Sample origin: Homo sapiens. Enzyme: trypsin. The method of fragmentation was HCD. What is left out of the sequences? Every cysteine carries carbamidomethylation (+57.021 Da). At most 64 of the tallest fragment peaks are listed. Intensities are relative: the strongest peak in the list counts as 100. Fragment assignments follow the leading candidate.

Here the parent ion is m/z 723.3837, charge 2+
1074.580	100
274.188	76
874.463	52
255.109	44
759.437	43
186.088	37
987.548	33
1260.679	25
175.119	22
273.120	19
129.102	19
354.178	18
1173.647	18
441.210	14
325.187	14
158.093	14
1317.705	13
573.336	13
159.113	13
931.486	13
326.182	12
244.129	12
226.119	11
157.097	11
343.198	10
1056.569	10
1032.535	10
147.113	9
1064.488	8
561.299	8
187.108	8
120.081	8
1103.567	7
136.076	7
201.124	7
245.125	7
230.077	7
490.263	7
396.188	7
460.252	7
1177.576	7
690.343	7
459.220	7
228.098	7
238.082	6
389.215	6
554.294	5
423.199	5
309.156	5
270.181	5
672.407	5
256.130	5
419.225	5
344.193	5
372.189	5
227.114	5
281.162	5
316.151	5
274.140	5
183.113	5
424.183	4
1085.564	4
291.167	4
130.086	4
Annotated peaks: 147.113: y1 +K, 291.167: y3 +GS, 419.225: y4 +Q, 490.263: y5 +A, 561.299: y6 +A, 690.343: y7 +E, 874.463: y9 +AL, 931.486: y10 +G, 1032.535: y11 +T, 1103.567: y12 +A, 157.097: b1 +[+43.0058]-I, 244.129: b2 +S, 343.198: b3 +V, 130.086: y1-NH3, 274.140: y3-NH3, 1085.564: y12-H2O, 226.119: b2-H2O, 325.187: b3-H2O, 554.294: b6-H2O, 129.102: a1, 255.109: internal-QGS-H2O, 273.120: internal-QGS
Possible identities:
#1 [+43.0058]-ISVATGALEAAQGSK (confident)
Modifications: carbamylation on the N-terminus | Calculated monoisotopic mass: 1444.7522 Da | Error: +0.5 ppm | Intensity explained: 31% | Cleavages seen: 12 of 14 | From protein: Host cell factor 1 (HCFC1, P51610) | Protein's organism: Homo sapiens | Precursor neutral mass: 1444.753 Da | Order not fixed by the main ion series: A7-L8, G13-S14